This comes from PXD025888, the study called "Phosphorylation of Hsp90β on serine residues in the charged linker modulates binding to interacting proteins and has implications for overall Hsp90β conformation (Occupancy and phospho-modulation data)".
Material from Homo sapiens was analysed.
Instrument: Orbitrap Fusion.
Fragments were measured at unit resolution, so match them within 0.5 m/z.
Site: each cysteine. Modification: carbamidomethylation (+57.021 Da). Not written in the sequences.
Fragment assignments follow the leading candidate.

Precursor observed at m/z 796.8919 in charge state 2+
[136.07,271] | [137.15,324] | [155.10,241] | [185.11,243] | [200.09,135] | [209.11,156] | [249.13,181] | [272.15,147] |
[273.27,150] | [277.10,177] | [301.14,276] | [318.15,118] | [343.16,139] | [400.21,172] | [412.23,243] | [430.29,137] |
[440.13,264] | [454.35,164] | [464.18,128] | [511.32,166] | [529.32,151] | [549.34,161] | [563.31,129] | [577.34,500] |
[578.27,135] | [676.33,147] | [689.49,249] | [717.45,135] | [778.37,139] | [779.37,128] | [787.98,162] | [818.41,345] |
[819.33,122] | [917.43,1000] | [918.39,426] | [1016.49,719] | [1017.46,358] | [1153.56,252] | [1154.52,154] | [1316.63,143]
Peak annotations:
m/z 917.43: y(9)
m/z 1016.49: y(10)
m/z 577.34: b(4) or y(11)++
m/z 918.39: y(9) isotope
m/z 1017.46: y(10) isotope
m/z 818.41: y(8)
m/z 136.07: imm Y
m/z 440.13: b(3)
m/z 1153.56: y(11)
m/z 689.49: y(7)
m/z 185.11: y(1)
m/z 412.23: a(3)
m/z 249.13: a(2)
m/z 277.10: b(2)
m/z 787.98: p-H2O++
m/z 549.34: a(4)
m/z 1154.52: y(11) isotope
m/z 676.33: b(5)
m/z 1316.63: y(12)
m/z 819.33: y(8) isotope
Best hit: IYYHVVETGSMGAR(+10) (0.99)
PTMs: a heavy SILAC label on R14 | Error: +0.0 ppm | Intensity explained: 65% | From protein: Transmembrane 9 superfamily member 2 (TM9SF2, Q99805) | Precursor neutral mass: 1591.769 Da | Residues whose order the peaks leave open: I1-Y2, T8-A13